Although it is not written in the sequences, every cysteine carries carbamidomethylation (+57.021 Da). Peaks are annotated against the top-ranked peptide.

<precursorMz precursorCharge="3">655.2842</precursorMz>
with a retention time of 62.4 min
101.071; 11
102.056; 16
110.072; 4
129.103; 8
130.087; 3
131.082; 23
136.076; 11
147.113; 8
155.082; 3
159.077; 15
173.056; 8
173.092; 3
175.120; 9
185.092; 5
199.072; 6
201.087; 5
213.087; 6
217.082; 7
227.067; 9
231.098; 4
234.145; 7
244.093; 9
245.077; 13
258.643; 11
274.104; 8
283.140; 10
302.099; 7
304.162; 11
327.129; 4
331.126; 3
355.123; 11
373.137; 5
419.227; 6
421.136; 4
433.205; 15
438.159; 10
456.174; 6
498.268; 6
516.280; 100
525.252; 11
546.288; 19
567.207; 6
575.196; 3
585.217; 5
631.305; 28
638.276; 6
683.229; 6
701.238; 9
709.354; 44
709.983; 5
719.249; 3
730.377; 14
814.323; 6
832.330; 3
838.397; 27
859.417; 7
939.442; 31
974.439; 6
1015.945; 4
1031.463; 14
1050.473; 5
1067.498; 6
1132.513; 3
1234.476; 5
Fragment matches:
y5	516.280
y6	631.305
a2	131.082
Imm-E	102.056
b2	159.077
y7	730.377
y10	1031.463
int. DE	245.077
Imm-Q	101.071
y5++	258.643
int. PGQ	283.140
b8-H2O	701.238
int. AGD	244.093
int. DE-H2O	227.067
int. TGD	274.104
y1-H2O	129.103
y1	147.113
int. GD	173.056
y8	859.417
int. DE-CO	217.082
int. GDE	302.099
y2	234.145
y9	974.439
y4	419.227
int. DP	213.087
b9-H2O	814.323
y5-H2O	498.268
int. AGDE	373.137
b13	1234.476
int. DP-CO	185.092
y3-NH3++	173.092
y11	1132.513
b9	832.330
b6	575.196
y1-NH3	130.087
int. PG	155.082
b8	719.249
b4	331.126
Sequence: SAGDEDGSLTGDEVDPGQSK
Estimated confidence: 99%
Next best: none found
Chemical formula: C77H122N22O38
Calculated mass: 1962.8290 Da
Precursor mass error: +0.9 ppm
Matched intensity: 60%
Backbone bonds with an ion: 14 of 19
Order not fixed by the main ion series: S1-A2, G3-D4, E5-D6, G7-S8, G17-Q18

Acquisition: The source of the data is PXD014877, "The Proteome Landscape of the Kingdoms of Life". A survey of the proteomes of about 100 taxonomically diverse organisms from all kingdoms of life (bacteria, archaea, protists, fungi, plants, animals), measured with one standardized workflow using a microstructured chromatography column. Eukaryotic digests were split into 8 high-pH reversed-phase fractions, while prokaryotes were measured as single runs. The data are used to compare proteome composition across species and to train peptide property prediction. Conditions of this sample: organism: Gallus gallus; fraction: high-pH fraction 7. Protease for the digest: trypsin. Note that the data were acquired on Q Exactive with HCD fragmentation.